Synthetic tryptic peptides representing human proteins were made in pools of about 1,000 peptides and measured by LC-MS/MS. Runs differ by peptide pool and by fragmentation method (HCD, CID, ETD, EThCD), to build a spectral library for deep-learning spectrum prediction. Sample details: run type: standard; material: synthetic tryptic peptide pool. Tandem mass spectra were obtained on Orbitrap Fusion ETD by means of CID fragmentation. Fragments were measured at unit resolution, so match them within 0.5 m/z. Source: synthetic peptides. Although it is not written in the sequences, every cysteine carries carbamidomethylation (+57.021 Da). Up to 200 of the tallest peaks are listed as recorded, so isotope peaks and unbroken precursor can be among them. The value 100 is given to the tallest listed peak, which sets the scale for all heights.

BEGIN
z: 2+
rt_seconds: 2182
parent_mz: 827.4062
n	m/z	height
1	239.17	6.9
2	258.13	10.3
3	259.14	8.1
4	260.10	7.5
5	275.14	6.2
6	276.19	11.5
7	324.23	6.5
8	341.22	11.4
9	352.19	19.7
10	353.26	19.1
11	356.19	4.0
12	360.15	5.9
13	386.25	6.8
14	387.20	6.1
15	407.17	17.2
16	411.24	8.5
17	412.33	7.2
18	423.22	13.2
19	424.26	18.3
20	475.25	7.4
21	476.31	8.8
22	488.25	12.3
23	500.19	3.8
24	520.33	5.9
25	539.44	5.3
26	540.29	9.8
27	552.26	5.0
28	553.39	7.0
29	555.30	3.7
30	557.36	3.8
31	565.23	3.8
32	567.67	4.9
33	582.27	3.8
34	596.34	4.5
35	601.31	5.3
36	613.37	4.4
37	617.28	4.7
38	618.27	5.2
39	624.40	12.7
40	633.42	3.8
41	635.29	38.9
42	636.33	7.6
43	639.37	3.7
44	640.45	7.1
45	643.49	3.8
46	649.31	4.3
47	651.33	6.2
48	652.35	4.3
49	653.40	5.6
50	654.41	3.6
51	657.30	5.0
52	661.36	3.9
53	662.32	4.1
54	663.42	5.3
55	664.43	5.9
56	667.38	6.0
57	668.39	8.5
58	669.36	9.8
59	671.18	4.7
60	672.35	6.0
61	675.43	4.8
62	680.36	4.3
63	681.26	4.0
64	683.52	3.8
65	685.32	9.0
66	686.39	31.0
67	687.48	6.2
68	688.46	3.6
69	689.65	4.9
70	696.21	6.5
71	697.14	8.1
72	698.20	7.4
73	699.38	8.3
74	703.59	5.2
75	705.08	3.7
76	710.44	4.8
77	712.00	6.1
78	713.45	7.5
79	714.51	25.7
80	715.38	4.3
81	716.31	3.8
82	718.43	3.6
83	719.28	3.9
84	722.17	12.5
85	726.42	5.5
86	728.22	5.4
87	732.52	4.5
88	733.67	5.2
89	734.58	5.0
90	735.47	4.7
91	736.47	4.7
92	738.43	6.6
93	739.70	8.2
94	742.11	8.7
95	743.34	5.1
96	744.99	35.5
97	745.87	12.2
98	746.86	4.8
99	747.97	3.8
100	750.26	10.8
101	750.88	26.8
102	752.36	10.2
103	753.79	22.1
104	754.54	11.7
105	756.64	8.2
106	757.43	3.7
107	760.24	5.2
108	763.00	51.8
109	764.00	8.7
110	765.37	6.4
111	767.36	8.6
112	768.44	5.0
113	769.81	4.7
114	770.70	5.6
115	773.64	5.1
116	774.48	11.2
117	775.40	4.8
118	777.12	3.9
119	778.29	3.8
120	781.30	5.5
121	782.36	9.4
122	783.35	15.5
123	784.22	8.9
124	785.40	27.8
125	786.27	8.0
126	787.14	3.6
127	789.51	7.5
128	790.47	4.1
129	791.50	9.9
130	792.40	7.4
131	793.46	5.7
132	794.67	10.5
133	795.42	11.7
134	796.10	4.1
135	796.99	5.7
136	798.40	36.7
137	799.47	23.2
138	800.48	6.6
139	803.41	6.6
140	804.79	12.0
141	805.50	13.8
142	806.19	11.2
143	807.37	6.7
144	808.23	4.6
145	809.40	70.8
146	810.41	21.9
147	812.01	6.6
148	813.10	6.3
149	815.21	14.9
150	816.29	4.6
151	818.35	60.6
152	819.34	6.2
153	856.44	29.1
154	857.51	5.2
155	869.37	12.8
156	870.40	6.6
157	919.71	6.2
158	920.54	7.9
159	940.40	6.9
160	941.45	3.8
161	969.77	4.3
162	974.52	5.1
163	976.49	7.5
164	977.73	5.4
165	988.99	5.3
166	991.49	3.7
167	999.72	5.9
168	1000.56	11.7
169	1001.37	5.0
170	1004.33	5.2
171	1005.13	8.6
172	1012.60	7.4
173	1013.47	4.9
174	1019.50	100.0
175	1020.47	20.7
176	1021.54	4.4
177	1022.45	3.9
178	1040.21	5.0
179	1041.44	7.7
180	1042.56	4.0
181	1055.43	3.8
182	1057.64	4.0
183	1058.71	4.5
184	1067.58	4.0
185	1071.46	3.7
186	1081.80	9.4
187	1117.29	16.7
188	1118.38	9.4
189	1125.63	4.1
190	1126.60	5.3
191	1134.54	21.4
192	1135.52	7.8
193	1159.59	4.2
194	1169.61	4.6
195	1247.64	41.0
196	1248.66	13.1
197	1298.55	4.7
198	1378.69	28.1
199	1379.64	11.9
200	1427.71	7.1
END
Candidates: {"ILEEKTAAYDIMQE": "firm"}
Formula: C72H116N16O26S | Theoretical neutral mass: 1652.7967 Da | Error: +0.7 ppm | Measured neutral mass: 1652.798 Da | Specificity: one end was not made by the enzyme | Residues the ladder does not order: Q13-E14
Annotated peaks:
- y(2)-H2O, 258.13
- y(2), 276.19
- b(3), 356.19
- y(3), 407.17
- y(4), 520.33
- b(5)-NH3, 596.34
- b(5), 613.37
- y(5)-H2O, 617.28
- y(5)-NH3, 618.27
- y(5), 635.29
- y(5) isotope, 636.33
- a(6), 686.39
- b(6) or y(12)^2+, 714.51
- b(13)-H2O^2+, 744.99
- b(7)-H2O, 767.36
- y(6)-NH3, 781.30
- b(7), 785.40
- b(7) isotope, 786.27
- y(6), 798.40
- y(6) isotope, 799.47
- precursor-H2O^2+, 818.35
- b(8), 856.44
- b(8) isotope, 857.51
- y(7), 869.37
- y(7) isotope, 870.40
- y(8), 940.40
- y(8) isotope, 941.45
- b(9), 1019.50
- b(9) isotope, 1020.47
- y(9), 1041.44
- y(9) isotope, 1042.56
- b(10), 1134.54
- b(10) isotope, 1135.52
- y(10), 1169.61
- b(11), 1247.64
- b(11) isotope, 1248.66
- y(11), 1298.55
- b(12), 1378.69
- b(12) isotope, 1379.64
- y(12), 1427.71